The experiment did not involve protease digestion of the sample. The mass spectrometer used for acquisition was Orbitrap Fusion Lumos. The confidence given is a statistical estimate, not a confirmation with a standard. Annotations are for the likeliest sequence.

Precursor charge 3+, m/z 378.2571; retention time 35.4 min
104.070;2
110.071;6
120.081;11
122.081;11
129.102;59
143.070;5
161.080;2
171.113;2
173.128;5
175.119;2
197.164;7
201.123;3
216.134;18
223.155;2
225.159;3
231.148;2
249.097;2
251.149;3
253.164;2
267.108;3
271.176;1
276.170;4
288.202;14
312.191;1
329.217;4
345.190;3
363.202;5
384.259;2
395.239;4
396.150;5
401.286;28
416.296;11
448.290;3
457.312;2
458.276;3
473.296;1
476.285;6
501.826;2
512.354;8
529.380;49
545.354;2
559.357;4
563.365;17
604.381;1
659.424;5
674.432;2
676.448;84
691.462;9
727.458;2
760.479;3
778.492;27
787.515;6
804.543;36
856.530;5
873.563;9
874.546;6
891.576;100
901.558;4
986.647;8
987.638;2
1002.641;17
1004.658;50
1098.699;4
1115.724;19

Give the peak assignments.
mz,ion
288.20,y2 +RI
401.29,y3 +I
529.38,y4 +K
676.45,y5 +F
804.54,y6 +K
891.58,y7 +S
1004.66,y8 +L
329.22,b3 +KLS
457.31,b4 +K
604.38,b5 +F
271.18,y2-NH3
384.26,y3-NH3
512.35,y4-NH3
659.42,y5-NH3
787.52,y6-NH3
873.56,y7-H2O
874.55,y7-NH3
986.65,y8-H2O
987.64,y8-NH3
225.16,b2-NH3
312.19,b3-NH3
173.13,int LS-CO
201.12,int LS
216.13,int SK
276.17,int KF
345.19,int SKF-H2O
363.20,int SKF
476.29,int LSKF
545.35,int FKIR
120.08,immonium F

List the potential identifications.
KLSKFKIRI (very high)

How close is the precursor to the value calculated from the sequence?
Expected m/z 378.2570; deviation +0.2 ppm.